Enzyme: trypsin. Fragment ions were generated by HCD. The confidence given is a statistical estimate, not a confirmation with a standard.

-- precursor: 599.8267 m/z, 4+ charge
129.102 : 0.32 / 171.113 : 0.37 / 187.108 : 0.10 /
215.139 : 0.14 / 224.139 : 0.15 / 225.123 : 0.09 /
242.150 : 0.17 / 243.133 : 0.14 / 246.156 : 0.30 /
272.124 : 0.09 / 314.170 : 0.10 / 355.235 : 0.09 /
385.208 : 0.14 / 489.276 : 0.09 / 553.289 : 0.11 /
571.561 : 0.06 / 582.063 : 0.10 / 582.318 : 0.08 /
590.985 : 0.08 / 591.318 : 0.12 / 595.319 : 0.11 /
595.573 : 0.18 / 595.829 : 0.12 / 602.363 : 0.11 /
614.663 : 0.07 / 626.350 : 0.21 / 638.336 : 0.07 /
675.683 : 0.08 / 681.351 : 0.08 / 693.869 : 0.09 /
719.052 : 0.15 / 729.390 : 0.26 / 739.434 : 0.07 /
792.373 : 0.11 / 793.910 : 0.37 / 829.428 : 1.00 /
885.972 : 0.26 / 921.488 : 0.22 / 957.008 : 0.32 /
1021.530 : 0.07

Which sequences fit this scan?
1. (ac)-AKLEAAIAEAEERGELALKDAR | 99%

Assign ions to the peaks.
internal LE-CO at 215.14, b2-H2O at 224.14, b2-NH3 at 225.12, b2 at 242.15, internal LE at 243.13, y2 at 246.16, internal EAA at 272.12, internal LEA at 314.17, b3 at 355.24, internal LEAA at 385.21, y4 at 489.28, y15^3+ at 553.29, y21^4+ at 571.56, y16^3+ at 590.99, y16^3+ iso1 at 591.32, p-H2O^4+ at 595.32, p-NH3^4+ at 595.57, p-NH3^4+ iso1 at 595.83, y5 at 602.36, y17^3+ at 614.66, b6 at 626.35, y18^3+ at 638.34, y19^3+ at 681.35, y12^2+ at 693.87, y20^3+ at 719.05, y13^2+ at 729.39, b7 at 739.43, y14^2+ at 793.91, y15^2+ at 829.43, y16^2+ at 885.97, y17^2+ at 921.49, y18^2+ at 957.01, y19^2+ at 1021.53